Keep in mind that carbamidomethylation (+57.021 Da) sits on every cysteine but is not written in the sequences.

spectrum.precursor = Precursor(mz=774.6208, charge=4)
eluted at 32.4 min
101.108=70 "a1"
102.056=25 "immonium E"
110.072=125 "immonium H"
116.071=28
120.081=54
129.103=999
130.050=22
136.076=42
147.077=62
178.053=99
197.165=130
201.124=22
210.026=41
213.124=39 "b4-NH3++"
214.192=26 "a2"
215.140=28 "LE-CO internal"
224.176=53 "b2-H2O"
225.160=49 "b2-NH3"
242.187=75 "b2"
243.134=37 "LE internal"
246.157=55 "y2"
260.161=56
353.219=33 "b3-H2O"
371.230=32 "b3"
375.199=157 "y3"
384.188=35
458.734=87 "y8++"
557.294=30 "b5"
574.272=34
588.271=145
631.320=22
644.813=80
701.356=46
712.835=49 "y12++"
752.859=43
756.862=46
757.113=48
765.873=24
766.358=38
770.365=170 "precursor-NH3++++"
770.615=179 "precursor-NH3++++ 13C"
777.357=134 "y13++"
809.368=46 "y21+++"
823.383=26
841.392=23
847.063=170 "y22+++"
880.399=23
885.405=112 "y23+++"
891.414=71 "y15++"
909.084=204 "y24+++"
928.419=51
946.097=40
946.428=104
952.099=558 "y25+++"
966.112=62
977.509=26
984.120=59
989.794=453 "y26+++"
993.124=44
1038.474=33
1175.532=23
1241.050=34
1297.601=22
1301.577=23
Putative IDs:
#1 KLEADINAMRGDLDEQHNEARNAEERA (good, 90%)
Formula: C124H203N43O48S
Calculated mass: 3094.4486 Da

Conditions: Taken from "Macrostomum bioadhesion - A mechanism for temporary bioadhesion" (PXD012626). This one is from Macrostomum lignano. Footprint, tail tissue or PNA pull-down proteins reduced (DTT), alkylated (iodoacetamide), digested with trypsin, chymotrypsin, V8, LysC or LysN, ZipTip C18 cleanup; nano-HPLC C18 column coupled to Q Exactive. Experimental condition: strain: DV1; material: tail tissue; extract: deglycosylated. Digest: Lys-N. Spectra were recorded on Q Exactive using HCD fragmentation.